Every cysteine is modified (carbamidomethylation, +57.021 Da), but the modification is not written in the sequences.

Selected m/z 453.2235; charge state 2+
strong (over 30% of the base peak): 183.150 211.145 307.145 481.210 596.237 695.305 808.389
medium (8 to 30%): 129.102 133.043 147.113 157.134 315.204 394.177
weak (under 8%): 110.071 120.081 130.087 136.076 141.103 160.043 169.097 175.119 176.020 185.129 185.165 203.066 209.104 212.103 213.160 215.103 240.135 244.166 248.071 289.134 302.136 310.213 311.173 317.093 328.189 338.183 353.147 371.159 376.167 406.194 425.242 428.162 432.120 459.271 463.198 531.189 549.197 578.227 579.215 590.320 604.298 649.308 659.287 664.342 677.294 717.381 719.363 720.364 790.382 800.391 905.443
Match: PLVDSSCK, probability 0.99
Chemical formula: C37H64N10O14S | Calculated monoisotopic mass: 904.4324 Da | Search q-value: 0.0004 | Protein: Melanoma-associated antigen B4 (Mageb4, A2A9R3) | Species: Mus musculus | Neutral mass: 904.432 Da | Order not fixed by the main ion series: none
Annotation: a2 183.150; y6 695.305; y7 808.389; y5 596.237; y4 481.210; b2 211.145; y2 307.145; y3 394.177; y1-H2O 129.102; y1 147.113; Imm-C(cam) 133.043; y6-H2O 677.294; precursor 905.443; y1-NH3 130.087; y2-H2O 289.134; y4-H2O 463.198; b4 425.242; internal LV-CO 185.165; internal SC 248.071; b3 310.213; y7-H2O 790.382; internal VD 215.103; y5-H2O 578.227; internal VDS 302.136; internal LVD 328.189; internal LV 213.160; y5-NH3 579.215; internal DS 203.066; y3-H2O 376.167

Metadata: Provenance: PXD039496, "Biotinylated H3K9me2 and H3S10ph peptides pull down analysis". Sample origin: Mus musculus. Experimental condition: strain: EGFP-SSC cell line; material: spermatogonial stem cell lysate; treatment: H3S10ph peptide bait; time: 48 h differentiation co-culture; extract: biotin-streptavidin peptide pull-down, on-bead digest. The proteins were cleaved with trypsin. Which instrument? Orbitrap Fusion Lumos. Fragment m/z values are singly charged equivalents where a charge could be assigned, and as recorded otherwise.